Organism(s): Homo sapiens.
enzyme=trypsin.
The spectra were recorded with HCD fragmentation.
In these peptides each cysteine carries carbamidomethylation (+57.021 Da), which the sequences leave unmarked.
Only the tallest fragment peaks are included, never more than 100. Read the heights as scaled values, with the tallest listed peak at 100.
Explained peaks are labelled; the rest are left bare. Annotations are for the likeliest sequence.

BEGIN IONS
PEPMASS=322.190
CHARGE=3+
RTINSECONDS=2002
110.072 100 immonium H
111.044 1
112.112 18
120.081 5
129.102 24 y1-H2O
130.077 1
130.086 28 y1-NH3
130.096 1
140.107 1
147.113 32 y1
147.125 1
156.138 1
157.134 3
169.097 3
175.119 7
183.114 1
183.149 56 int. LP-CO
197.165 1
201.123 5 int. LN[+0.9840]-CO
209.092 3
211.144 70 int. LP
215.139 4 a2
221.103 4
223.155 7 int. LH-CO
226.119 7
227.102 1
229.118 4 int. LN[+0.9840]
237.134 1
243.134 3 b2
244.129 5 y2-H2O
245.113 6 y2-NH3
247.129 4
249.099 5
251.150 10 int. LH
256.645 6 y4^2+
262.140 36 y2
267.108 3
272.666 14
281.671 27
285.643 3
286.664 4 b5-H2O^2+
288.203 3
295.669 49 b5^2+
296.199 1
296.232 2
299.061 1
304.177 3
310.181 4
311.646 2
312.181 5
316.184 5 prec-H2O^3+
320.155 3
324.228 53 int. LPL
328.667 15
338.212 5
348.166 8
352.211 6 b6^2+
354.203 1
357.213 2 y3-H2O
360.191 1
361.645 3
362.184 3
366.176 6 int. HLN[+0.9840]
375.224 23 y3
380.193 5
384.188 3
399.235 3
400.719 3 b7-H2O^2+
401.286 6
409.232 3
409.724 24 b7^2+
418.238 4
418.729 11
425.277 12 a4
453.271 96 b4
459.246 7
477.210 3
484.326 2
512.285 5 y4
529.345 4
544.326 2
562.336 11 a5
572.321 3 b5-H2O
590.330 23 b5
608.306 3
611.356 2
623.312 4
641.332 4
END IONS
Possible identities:
1. ELPLHLN[+0.9840]K | 50%
Measured neutral mass: 963.548 Da